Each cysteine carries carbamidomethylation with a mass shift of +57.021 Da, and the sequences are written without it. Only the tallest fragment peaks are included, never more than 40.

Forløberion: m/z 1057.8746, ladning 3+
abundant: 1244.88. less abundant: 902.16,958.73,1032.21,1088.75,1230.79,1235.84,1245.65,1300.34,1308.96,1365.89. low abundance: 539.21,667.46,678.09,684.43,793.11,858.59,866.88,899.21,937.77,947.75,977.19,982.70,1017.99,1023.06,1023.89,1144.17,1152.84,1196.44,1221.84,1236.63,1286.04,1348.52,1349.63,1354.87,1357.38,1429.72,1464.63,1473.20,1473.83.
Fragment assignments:
* 678.09 = y11^2
* 684.43 = b6
* 858.59 = y14^2
* 902.16 = y15^2
* 958.73 = y16^2
* 982.70 = y25^3
* 1032.21 = y17^2
* 1088.75 = y18^2
* 1152.84 = y19^2
* 1196.44 = y20^2
* 1235.84 = y21-18^2
* 1244.88 = y21^2
* 1308.96 = y22^2
* 1365.89 = y23^2
* 1473.20 = y25^2
Potential peptides:
1) LLSQNQPSQIFLSMS(+27.99)DNFRPVQPLNNR, probability 80%
2) LLSQNQPSQIFLS(+27.99)MSDNFRPVQPLNNR, probability 10%
Neutral mass: 3170.602 Da

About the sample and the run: Organisms in this study: Mus musculus and Rattus norvegicus. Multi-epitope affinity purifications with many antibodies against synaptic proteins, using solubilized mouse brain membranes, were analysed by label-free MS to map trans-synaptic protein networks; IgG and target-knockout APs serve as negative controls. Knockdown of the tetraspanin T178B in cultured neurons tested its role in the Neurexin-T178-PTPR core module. Protein digestion was performed with trypsin. Fragmentation | CID. MS2 resolution: low (0.5 m/z tolerance).